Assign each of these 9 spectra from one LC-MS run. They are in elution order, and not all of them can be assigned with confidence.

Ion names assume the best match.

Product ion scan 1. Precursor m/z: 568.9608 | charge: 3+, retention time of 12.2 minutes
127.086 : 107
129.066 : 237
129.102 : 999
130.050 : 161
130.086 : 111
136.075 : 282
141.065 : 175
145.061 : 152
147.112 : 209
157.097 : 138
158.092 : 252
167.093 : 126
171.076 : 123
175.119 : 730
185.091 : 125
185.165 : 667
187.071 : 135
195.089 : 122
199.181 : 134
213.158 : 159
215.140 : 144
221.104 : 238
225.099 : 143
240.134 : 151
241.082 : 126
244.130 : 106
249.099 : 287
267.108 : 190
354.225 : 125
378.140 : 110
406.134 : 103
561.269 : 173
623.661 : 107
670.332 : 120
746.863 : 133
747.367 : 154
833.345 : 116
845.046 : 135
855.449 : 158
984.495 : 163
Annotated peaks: 175.119 -> y1 | 670.332 -> y5 | 855.449 -> y6 | 984.495 -> y7 | 561.269 -> y8^2 | 746.863 -> y11^2 | 213.158 -> b2 | 158.092 -> y1-NH3 | 185.165 -> a2 | 747.367 -> y11^2 M+1
Call: VLLEEHEK[Carbamidomethyl]ETQHR
Confidence: leaning, 70%
Next best: none of these [doubtful, 30%]

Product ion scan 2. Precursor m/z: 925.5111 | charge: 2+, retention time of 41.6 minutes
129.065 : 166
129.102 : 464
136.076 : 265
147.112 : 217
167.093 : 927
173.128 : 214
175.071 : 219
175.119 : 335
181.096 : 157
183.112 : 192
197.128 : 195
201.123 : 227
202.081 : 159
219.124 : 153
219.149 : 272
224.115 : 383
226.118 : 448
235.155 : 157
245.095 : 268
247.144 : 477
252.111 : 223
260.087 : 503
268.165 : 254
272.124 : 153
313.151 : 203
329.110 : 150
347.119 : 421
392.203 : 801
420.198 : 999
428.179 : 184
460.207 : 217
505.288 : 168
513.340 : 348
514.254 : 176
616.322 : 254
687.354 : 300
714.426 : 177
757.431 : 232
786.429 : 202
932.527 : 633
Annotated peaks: 147.112 -> y1 | 513.340 -> y5 | 932.527 -> y9 | 201.123 -> b2 | 460.207 -> b5 | 129.102 -> y1-H2O | 183.112 -> b2-H2O | 173.128 -> a2
Call: LSSGDVFVIPAGH[Carbamidomethyl]PVAVK
Confidence: doubtful, 35%
Next best: none of these [leaning, 65%]

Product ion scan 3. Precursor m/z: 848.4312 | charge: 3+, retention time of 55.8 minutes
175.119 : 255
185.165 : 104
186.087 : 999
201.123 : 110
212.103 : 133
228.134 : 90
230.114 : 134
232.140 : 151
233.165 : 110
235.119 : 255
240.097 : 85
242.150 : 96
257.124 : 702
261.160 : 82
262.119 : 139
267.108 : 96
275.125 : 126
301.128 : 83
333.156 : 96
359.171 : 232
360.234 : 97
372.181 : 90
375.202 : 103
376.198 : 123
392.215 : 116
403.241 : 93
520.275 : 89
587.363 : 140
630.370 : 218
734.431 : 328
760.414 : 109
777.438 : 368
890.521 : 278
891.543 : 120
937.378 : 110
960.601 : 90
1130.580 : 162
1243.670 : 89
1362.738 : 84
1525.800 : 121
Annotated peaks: nothing assigned
Call: no confident match

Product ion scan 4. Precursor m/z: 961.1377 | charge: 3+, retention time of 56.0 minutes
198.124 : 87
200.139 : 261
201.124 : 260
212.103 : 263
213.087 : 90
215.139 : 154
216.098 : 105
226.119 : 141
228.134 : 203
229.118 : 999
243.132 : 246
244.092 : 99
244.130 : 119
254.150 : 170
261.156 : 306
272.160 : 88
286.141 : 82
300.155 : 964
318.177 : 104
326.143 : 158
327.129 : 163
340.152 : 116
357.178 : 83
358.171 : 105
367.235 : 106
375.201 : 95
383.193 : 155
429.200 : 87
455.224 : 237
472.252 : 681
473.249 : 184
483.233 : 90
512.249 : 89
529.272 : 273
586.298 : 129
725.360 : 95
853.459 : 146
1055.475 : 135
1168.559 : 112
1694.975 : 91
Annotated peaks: nothing assigned
Call: unassigned

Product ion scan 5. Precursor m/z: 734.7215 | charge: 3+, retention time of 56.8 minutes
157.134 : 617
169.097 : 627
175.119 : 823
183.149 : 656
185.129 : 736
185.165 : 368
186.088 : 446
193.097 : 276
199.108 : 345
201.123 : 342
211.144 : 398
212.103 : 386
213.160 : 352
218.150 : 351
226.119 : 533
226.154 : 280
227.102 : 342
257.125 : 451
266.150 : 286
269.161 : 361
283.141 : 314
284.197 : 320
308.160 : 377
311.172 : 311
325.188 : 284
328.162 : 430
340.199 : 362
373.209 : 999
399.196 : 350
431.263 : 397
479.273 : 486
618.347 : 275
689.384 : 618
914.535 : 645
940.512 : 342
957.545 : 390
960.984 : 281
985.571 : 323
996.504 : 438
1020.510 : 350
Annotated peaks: 175.119 -> y1 | 431.263 -> y3 | 960.984 -> y16^2 | 996.504 -> y17^2 | 211.144 -> b2 | 183.149 -> a2
Call: LPAGTIVYLVNRDDEDE[Methyl]LR
Confidence: doubtful, 30%
Next best: none of these [leaning, 70%]

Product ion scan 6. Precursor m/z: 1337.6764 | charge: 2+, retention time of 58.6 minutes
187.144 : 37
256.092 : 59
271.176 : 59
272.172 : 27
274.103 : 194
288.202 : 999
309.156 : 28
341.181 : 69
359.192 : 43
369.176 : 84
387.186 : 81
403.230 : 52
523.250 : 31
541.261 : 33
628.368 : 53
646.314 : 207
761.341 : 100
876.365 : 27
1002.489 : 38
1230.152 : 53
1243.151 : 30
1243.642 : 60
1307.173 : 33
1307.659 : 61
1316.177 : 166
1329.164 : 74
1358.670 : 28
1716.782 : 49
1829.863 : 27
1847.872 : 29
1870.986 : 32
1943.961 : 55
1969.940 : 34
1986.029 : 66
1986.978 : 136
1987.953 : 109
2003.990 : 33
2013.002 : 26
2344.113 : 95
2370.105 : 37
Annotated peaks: 288.202 -> y2 | 403.230 -> y3 | 646.314 -> y5 | 761.341 -> y6 | 876.365 -> y7 | 2003.990 -> y18 | 1002.489 -> y18^2 | 274.103 -> b3 | 387.186 -> b4 | 271.176 -> y2-NH3 | 256.092 -> b3-H2O | 369.176 -> b4-H2O | 541.261 -> b5-NH3 | 2370.105 -> b22-NH3 | 359.192 -> a4 | 1329.164 -> parent-NH3^2
Call: GDTIK[Carbamyl]LPAGTIAYLANRDDNEDLR
Confidence: tentative, 40%
Next best: none of these [tentative, 60%]

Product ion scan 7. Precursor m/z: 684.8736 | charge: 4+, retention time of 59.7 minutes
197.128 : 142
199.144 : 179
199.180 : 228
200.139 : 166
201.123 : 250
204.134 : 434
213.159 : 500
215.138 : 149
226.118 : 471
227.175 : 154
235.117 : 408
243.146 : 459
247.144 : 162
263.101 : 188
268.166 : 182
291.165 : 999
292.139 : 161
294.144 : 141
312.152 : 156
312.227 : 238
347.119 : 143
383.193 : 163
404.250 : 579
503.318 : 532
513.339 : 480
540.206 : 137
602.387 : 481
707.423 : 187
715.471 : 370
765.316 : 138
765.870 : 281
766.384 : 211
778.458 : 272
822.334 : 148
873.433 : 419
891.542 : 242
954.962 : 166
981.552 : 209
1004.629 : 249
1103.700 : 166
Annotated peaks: 204.134 -> y2 | 291.165 -> y3 | 404.250 -> y4 | 503.318 -> y5 | 602.387 -> y6 | 715.471 -> y7 | 981.552 -> b8 | 873.433 -> b15^2 | 954.962 -> b16^2 | 312.227 -> internal LVV
Call: SK[Carbamidomethyl]PHTIFLPQHTDADYILVVLSGK
Confidence: doubtful, 20%
Next best: SKPH[Carbamidomethyl]TIFLPQHTDADYILVVLSGK [doubtful, 15%]; none of these [leaning, 65%]

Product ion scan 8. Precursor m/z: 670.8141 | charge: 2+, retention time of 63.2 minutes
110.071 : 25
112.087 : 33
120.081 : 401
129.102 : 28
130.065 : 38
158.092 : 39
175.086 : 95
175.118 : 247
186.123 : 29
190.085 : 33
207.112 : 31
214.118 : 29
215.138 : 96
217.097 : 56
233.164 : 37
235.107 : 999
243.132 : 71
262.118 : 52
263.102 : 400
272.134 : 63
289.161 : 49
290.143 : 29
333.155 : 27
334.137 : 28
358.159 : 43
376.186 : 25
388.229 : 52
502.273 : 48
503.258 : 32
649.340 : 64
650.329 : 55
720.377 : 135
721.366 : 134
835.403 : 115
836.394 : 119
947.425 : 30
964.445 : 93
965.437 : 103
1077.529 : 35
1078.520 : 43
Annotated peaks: 175.118 -> y1 | 289.161 -> y2 | 388.229 -> y3 | 503.258 -> y4 | 650.329 -> y5 | 721.366 -> y6 | 836.394 -> y7 | 965.437 -> y8 | 1078.520 -> y9 | 263.102 -> b2 | 376.186 -> b3 | 158.092 -> y1-NH3 | 272.134 -> y2-NH3 | 947.425 -> y8-H2O | 235.107 -> a2 | 186.123 -> internal VN-CO | 214.118 -> internal VN | 215.138 -> internal LE-CO | 243.132 -> internal LE | 358.159 -> internal LED | 112.087 -> R-NH3 immonium | 120.081 -> F immonium
Call: DFLEDAFN[Deamidated]VNR
Confidence: leaning, 80%
Next best: none of these [doubtful, 20%]

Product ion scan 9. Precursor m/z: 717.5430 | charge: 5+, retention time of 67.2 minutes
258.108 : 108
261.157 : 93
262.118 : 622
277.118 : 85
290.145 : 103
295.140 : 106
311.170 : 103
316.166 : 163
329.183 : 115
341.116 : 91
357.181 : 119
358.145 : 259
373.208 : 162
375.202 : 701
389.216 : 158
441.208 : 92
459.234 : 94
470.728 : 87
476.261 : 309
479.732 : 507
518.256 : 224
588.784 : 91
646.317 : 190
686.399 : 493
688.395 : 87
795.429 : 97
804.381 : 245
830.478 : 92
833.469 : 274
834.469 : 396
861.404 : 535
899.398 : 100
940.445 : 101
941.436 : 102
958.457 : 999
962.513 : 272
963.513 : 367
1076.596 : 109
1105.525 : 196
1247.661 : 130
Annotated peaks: 290.145 -> y2 | 389.216 -> y3 | 518.256 -> y4 | 646.317 -> y5 | 804.381 -> y7 | 861.404 -> y8 | 958.457 -> y9 | 479.732 -> y9^2 | 1105.525 -> y10 | 899.398 -> y16^2 | 262.118 -> b2 | 375.202 -> b3 | 940.445 -> y9-H2O | 941.436 -> y9-NH3 | 470.728 -> y9-H2O^2 | 258.108 -> internal QE | 261.157 -> internal FL | 311.170 -> internal ISQ-H2O | 329.183 -> internal ISQ | 441.208 -> internal PGSAQ
Call: NFLAGEEDNVISQIQKPVEDLTFPGSAQEVDR and a calcium ion in place of two protons (+37.947 Da), position not fixed by the fragments
Confidence: tentative, 40%
Next best: none of these [tentative, 60%]

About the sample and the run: Digested with trypsin. Fragmentation was done with HCD.